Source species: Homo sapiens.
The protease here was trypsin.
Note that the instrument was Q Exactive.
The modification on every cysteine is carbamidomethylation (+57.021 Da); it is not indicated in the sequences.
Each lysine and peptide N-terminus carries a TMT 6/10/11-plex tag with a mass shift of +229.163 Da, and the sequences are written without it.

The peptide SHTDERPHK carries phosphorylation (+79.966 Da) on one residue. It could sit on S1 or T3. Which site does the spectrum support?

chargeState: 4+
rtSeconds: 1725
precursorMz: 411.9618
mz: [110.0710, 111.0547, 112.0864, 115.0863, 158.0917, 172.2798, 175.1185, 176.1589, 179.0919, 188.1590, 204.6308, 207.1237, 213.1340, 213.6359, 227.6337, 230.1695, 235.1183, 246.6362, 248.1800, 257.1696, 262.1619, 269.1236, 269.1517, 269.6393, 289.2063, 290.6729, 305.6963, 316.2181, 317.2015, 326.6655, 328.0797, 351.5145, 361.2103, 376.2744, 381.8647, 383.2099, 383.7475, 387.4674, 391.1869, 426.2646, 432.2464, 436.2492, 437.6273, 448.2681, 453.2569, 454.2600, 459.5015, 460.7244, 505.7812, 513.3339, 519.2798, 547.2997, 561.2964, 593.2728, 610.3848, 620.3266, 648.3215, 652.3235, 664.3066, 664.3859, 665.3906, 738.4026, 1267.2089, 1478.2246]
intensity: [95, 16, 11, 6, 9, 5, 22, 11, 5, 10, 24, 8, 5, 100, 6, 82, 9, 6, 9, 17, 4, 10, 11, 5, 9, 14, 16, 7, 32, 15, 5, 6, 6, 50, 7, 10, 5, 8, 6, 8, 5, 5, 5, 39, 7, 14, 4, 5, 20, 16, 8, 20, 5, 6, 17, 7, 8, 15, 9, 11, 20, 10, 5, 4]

It is on T3, making the peptide SHT[+79.9663]DERPHK. The ions b2++ at 227.6337, b1+ at 317.2015 and b2+ at 454.2600 fit T3 and not S1.

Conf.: near certain
Ion assignments:
110.0710	immonium H
230.1695	intact tag
376.2744	y1+
448.2681	y5++
317.2015	b1+
505.7812	y6++
547.2997	y7-H3PO4++
610.3848	y3+
257.1696	y2++
305.6963	y3++
513.3339	y2+
326.6655	b4-H3PO4++
652.3235	b4-H3PO4+
454.2600	b2+
269.1517	b3-H3PO4++
112.0864	immonium R-NH3
289.2063	a1+
235.1183	internal PH
387.4674	prec-H3PO4++++
207.1237	internal PH-CO
426.2646	a2+
227.6337	b2++
391.1869	b5-H3PO4++
383.7475	y4++
436.2492	b2-H2O+